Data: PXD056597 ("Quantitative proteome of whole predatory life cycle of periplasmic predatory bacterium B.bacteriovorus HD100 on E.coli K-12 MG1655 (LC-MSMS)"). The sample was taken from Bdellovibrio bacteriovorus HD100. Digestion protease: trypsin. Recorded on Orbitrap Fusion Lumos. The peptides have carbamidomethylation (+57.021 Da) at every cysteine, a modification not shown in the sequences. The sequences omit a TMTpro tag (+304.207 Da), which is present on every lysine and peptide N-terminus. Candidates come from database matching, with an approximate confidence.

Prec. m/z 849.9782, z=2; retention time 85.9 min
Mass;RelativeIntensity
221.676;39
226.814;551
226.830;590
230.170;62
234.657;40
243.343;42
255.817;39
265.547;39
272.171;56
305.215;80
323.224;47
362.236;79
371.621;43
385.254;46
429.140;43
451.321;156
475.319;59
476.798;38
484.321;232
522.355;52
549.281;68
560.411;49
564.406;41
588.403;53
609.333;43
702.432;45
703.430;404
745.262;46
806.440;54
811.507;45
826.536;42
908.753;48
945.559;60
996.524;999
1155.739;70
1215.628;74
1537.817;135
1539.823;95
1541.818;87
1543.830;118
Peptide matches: {"GLLDPNWDVLPR": "very strong"}
Modifications: only the fixed ones
Formula: C72[13C]7H124N18[15N]2O21
Calculated monoisotopic mass: 1697.9425 Da
Protein: ABC-type phosphonates transport system permease protein (phnE, Q6MIP8)
Position in protein: 112-123
Residues whose order the peaks leave open: P5-D8, P11-R12
Peak labels:
272.171	y2
305.215	cleaved tag
362.236	b1
385.254	y3
475.319	b2
484.321	y4
560.411	a3
588.403	b3
703.430	b4
996.524	y8
1215.628	b8